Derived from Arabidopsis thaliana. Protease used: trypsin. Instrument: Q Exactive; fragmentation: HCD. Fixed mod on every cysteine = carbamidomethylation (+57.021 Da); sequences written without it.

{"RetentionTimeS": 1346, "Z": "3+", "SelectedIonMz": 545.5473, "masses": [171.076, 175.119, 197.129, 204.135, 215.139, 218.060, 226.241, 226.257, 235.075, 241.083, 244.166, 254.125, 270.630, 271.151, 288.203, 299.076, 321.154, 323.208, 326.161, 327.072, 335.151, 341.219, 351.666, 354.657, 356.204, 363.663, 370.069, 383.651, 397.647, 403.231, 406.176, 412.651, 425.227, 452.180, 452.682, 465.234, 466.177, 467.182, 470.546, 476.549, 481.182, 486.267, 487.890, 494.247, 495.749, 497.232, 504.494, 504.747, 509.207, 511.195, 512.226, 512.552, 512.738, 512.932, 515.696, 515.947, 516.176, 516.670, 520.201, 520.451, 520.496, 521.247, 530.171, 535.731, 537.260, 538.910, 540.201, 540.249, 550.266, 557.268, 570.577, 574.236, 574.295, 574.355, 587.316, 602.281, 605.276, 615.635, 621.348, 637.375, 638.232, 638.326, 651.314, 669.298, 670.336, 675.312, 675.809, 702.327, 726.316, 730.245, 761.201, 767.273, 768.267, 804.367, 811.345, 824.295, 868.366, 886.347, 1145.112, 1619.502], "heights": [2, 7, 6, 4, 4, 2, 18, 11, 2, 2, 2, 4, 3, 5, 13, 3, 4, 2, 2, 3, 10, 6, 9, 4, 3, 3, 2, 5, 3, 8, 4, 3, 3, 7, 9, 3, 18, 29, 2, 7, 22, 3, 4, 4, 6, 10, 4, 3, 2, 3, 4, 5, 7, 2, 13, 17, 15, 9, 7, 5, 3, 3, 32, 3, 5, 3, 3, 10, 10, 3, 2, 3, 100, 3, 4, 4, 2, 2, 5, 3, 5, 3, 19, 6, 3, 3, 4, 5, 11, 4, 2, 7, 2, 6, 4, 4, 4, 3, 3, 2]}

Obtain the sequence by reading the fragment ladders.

At charge 3+, a precursor m/z of 545.5473 gives a neutral mass of 1633.620 Da.

y ladder, read from the C-terminal end, beginning with water plus a proton (19.018):
y1 175.119: +156.101 = R
y2 288.203: +113.084 = L/I
y3 403.231: +115.028 = D
y4 550.266: +147.035 = M(+15.99)
y5 651.314: +101.048 = T
y6 811.345: +160.031 = C(+57.02)
y7 868.366: +57.021 = G
Spacing between the final y ion and MH+: 766.26 = a gap, left open

b-ion ladder, read starting at the N-terminus, from a single proton (1.007):
b? 356.204: +355.197 = a gap, left open
b? 638.232: +282.028 = a gap, left open
b? 767.273: +129.041 = E
b? 824.295: +57.022 = G

These singly charged ions give only part of the sequence: [355.197 Da][282.028 Da]EGCTM(ox)DLR. Read L as L or I.

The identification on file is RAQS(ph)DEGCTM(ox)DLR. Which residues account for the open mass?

355.197: RAQ, 355.197 by calculation
282.028: S(ph)D, 282.025 by calculation
Peptide mass: 1633.623 Da (calculated).

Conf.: secure
Fragment ions:
  651.314 y5
  288.203 y2
  726.316 b7-H3PO4
  550.266 y4
  540.249 b5-H3PO4
  335.151 b6-H3PO4^2
  403.231 y3
  175.119 y1
  767.273 b6
  669.298 b6-H3PO4
  804.367 y7-CH4SO
  638.232 b5
  811.345 y6
  587.316 y5-CH4SO
  824.295 b7
  868.366 y7
  406.176 y6^2
  886.347 b8-H3PO4
  486.267 y4-CH4SO
  425.227 b4-H3PO4
  270.630 b5-H3PO4^2
  356.204 b3
  412.651 b7^2
  363.663 b7-H3PO4^2
  326.161 y5^2